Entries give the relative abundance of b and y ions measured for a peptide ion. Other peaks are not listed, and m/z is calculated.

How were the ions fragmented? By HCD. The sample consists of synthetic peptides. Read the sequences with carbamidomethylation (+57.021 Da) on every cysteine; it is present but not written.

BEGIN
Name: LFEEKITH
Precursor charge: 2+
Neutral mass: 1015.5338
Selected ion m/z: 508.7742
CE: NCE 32
"mass/charge","relative abundance","ion"
"156.077","100","y(1)"
"257.124","11","y(2)"
"261.160","9","b(2)"
"370.208","5","y(3)"
"378.698","2","y(6)²⁺"
"390.202","2","b(3)"
"452.232","17","y(7)²⁺"
"498.303","6","y(4)"
"519.245","1","b(4)"
"627.346","9","y(5)"
"647.340","3","b(5)"
"756.389","21","y(6)"
"861.472","4","b(7)"
"903.457","8","y(7)"
END

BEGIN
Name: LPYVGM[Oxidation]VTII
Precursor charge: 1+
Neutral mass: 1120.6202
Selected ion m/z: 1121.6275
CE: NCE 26
"mass/charge","relative abundance","ion"
"211.144","4","b(2)"
"374.207","7","b(3)"
"473.276","15","b(4)"
"530.297","7","b(5)"
"649.359","7","y(6)"
"677.333","37","b(6)"
"776.401","80","b(7)"
"877.449","58","b(8)"
"911.491","8","y(8)"
"990.533","100","b(9)"
"1008.543","13","y(9)"
END

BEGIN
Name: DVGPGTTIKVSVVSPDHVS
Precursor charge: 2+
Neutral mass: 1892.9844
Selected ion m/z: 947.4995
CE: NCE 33
"mass/charge","relative abundance","ion"
"205.118","6","y(2)"
"215.103","19","b(2)"
"272.124","15","b(3)"
"342.177","83","y(3)"
"426.198","11","b(5)"
"457.204","11","y(4)"
"527.246","15","b(6)"
"554.257","100","y(5)"
"628.294","15","b(7)"
"641.289","85","y(6)"
"740.357","26","y(7)"
"741.378","21","b(8)"
"811.941","40","y(16)²⁺"
"839.426","13","y(8)"
"840.452","79","y(17)²⁺"
"845.444","96","b(17)²⁺"
"869.473","11","b(9)"
"889.986","15","y(18)²⁺"
"894.978","43","b(18)²⁺"
"926.458","51","y(9)"
"968.541","49","b(10)"
"1025.526","34","y(10)"
"1055.573","21","b(11)"
"1153.621","53","y(11)"
"1154.642","30","b(12)"
"1253.710","26","b(13)"
"1266.705","15","y(12)"
"1340.742","26","b(14)"
"1367.753","17","y(13)"
"1552.822","9","b(16)"
END

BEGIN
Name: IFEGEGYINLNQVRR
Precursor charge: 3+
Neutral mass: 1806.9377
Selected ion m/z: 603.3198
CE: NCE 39
"mass/charge","relative abundance","ion"
"175.119","64","y(1)"
"261.160","32","b(2)"
"331.220","3","y(2)"
"336.699","2","y(5)²⁺"
"390.202","2","b(3)"
"393.241","4","y(6)²⁺"
"430.288","3","y(3)"
"450.262","13","y(7)²⁺"
"506.804","18","y(8)²⁺"
"558.347","4","y(4)"
"588.336","10","y(9)²⁺"
"616.847","76","y(10)²⁺"
"672.390","7","y(5)"
"681.368","14","y(11)²⁺"
"709.879","100","y(12)²⁺"
"774.400","91","y(13)²⁺"
"785.474","5","y(6)"
"847.934","48","y(14)²⁺"
"899.517","9","y(7)"
"1012.601","4","y(8)"
"1232.686","2","y(10)"
END